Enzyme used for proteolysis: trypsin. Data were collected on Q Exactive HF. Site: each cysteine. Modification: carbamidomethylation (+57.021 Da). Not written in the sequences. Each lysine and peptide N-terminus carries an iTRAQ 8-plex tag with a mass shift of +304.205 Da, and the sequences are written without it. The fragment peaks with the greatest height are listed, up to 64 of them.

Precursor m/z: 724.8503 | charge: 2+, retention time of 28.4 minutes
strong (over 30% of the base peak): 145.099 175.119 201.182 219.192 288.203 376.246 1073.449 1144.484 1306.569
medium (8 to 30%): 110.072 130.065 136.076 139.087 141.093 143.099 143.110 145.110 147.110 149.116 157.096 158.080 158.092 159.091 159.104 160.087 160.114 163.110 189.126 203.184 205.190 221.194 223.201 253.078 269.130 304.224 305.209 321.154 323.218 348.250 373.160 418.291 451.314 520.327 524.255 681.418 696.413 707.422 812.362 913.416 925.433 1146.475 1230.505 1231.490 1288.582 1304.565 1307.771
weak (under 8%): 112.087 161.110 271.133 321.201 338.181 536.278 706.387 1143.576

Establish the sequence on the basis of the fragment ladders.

For the precursor at m/z 724.8503 in charge state 2+, the neutral mass is 1447.686 Da.

y series, reading in from the C-terminus, initial value water plus a proton (19.018):
y1 175.119: +156.101 = R
y2 338.181: +163.062 = Y
y3 524.255: +186.074 = W
y? 812.362: +288.107 = a gap that could be C(+57.02) + Q
y? 913.416: +101.054 = T
y? 1073.449: +160.033 = C(+57.02)
Delta mass, final y ion to intact peptide (MH+): 375.24 = A with the terminal +304.21

Beginning at a proton (1.007), read the b ions from the N-terminus:
b1 376.246: +375.239 = A with the terminal +304.21
b2 536.278: +160.032 = C(+57.02)
b? 925.433: +389.155 = residues not identified by this step
MH+ less water exceeds the last b ion by 505.25, corresponding to residues not identified by this step

Sequence with mass gaps: ACT[288.107]WYR.

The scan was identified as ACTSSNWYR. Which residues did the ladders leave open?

288.107 Da is SSN, whose residues add up to 288.107.
Peptide mass: 1447.682 Da (calculated).

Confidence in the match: firm, 99%
Peak labels:
112.09 immonium R-NH3
136.08 immonium Y
158.09 y1-NH3
159.09 immonium W
175.12 y1
305.21 whole tag
321.15 y2-NH3
338.18 y2
348.25 a1
376.25 b1
524.26 y3
536.28 b2
812.36 y6
913.42 y7
925.43 b6
1073.45 y8